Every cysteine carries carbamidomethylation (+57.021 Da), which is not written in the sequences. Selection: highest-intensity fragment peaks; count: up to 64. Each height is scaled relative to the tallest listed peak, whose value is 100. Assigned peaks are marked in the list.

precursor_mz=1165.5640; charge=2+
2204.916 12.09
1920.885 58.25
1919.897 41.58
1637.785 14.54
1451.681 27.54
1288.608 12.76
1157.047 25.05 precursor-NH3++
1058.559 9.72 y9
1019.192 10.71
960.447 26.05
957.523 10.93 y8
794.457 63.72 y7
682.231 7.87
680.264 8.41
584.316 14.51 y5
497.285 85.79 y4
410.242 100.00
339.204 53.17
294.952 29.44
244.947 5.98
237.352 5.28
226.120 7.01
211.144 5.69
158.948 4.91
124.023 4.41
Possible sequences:
1) [+42.0106]-LGQAPANWYNDTYPLSPPQR (very likely)
Modified residues: acetylation on the N-terminus; Theoretical neutral mass: 2329.1127 Da; Error: +0.3 ppm; Backbone bonds with an ion: 5 of 19

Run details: Source organism: Homo sapiens. The peptides result from digestion with trypsin. For these spectra the fragmentation method was HCD.